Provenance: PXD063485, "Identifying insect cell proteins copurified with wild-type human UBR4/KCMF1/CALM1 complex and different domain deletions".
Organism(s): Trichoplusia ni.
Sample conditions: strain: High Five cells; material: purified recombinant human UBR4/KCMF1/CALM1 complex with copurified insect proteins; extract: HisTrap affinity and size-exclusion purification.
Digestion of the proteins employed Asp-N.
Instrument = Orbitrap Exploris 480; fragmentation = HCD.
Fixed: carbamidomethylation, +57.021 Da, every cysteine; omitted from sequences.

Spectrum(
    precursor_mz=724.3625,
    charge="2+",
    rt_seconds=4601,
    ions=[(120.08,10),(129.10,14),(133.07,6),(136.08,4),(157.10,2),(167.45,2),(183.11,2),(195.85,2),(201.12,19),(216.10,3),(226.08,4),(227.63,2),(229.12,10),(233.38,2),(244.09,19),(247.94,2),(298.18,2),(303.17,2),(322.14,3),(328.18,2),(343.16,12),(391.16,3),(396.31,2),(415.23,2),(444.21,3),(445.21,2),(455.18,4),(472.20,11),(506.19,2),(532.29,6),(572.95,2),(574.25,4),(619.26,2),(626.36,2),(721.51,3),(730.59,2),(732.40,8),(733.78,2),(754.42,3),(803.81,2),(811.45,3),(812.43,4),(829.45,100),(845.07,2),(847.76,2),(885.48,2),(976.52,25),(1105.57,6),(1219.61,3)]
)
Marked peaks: 829.45 y9+, 976.52 y10+, 244.09 NE internal, 201.12 a2+, 343.16 b3+, 472.20 b4+, 229.12 b2+, 120.08 immonium F, 732.40 y8+, 1105.57 y11+, 532.29 y6+, 812.43 y9-NH3+, 226.08 NE-H2O internal, 455.18 b4-NH3+, 391.16 NEF internal, 216.10 NE-CO internal, 444.21 a4+, 1219.61 y12+, 811.45 y9-H2O+, 626.36 PSLTAR internal, 298.18 PSL internal, 415.23 y9++
Leading candidate: DLNEFPSLTARGAG
Estimated probability: 90%
Close rivals: none
Molecular formula: C62H98N18O22
Calculated mass: 1446.7103 Da
Error: +0.1 ppm
Intensity explained: 77%
Bonds covered: 6 of 13
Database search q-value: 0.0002
Protein match: Regulator of gene activity isoform X1 (LOC113499390, A0A7E5W4V9)
Location: 122-135
Measured neutral mass: 1446.710 Da